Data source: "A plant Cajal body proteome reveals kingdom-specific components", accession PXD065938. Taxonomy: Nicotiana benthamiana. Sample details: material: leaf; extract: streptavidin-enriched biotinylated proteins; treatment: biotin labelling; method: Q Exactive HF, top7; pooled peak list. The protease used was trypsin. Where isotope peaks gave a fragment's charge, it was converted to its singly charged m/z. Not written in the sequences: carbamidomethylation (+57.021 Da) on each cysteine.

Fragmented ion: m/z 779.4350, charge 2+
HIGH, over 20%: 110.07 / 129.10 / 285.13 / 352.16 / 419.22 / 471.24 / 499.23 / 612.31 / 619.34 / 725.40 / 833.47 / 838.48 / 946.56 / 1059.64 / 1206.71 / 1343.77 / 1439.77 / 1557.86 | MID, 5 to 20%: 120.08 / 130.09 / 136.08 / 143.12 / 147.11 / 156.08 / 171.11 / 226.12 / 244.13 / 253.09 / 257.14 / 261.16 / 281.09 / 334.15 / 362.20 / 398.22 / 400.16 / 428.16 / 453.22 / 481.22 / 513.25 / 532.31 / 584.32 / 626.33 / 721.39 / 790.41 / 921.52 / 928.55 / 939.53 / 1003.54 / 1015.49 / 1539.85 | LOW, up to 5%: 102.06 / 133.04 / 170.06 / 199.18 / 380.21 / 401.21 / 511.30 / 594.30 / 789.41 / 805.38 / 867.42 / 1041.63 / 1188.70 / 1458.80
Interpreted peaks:
y1 +K: 147.11
y2 +N: 261.16
y3 +T: 362.20
y4 +G: 419.22
y5 +L: 532.31
y6 +S: 619.34
y8 +LT: 833.47
y9 +L: 946.56
y10 +I: 1059.64
y11 +F: 1206.71
y12 +H: 1343.77
y13 +D: 1458.80
b3 +VDH: 352.16
b4 +F: 499.23
b5 +I: 612.31
b6 +L: 725.40
b7 +L: 838.48
b8 +T: 939.53
y1-H2O: 129.10
y1-NH3: 130.09
y2-NH3: 244.13
y4-H2O: 401.21
y9-H2O: 928.55
y10-H2O: 1041.63
y11-H2O: 1188.70
y13-NH3 2+: 721.39
b3-H2O: 334.15
b4-H2O: 481.22
b5-H2O: 594.30
b8-H2O: 921.52
a4: 471.24
a5: 584.32
precursor: 1557.86
internal-LG-CO: 143.12
internal-LG: 171.11
internal-DH: 253.09
internal-HF-CO: 257.14
internal-HF: 285.13
internal-HFI: 398.22
internal-DHF: 400.16
internal-HFIL: 511.30
internal-DHFI: 513.25
imm H: 110.07
imm F: 120.08
Possible sequences: {"VDHFILLTSLGTNK": "99%"}
Modifications: none
Chemical formula: C71H116N18O21
Calculated monoisotopic mass: 1556.8562 Da
Precursor mass error: -0.5 ppm
Share of listed intensity explained: 87%
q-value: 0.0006